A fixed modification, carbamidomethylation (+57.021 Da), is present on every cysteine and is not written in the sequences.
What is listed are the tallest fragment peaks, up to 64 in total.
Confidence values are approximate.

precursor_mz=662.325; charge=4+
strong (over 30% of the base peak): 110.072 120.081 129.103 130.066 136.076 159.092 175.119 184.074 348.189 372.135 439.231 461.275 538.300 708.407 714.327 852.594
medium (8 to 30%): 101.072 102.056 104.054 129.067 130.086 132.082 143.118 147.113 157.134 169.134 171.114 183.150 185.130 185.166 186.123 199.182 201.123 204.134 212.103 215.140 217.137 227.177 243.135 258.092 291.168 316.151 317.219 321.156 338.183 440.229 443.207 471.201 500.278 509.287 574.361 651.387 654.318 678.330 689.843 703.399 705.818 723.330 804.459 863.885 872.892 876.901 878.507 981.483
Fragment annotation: 175.119 y1 +R, 338.183 y2 +Y, 439.231 y3 +T, 538.300 y4 +V, 651.387 y5 +L, 708.407 y6 +G, 316.151 b3 +SDI, 500.278 b5 +LA, 654.318 b12²⁺, 689.843 b13²⁺ +A, 876.901 b16²⁺ +MEN, 321.156 y2-NH3, 443.207 int(FTHG), 102.056 E immonium, 104.054 M immonium, 110.072 H immonium, 120.081 F immonium, 136.076 Y immonium, 159.092 W immonium
Rank 1: SDILAVHEFTHGAMENWGLVTYR
Assignment confidence: 98%
Also possible: none in contention
Elemental formula: C119H176N32O35S
Monoisotopic mass: 2645.2697 Da
Share of listed intensity explained: 42%
Bonds covered: 11 of 22
From protein: Aminopeptidase (NCU02319, Q7S416)
Precursor neutral mass: 2645.271 Da
Residues the ladder does not order: S1-I3, L4-A5, V6-G12, M14-N16

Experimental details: The sample comes from Neurospora crassa. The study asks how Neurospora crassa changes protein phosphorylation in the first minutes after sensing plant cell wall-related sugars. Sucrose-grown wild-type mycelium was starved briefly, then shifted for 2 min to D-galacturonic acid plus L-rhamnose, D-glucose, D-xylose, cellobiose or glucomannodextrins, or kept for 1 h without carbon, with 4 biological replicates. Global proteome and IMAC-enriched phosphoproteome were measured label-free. Conditions of this sample: strain: FGSC 2489; genotype: wild type; medium: Vogel's salts, pre-grown on 2% sucrose; treatment: D-xylose; dose: 2 mM; time: 2 minute. Peptides were produced with trypsin as the protease. The instrument in this experiment was Q Exactive.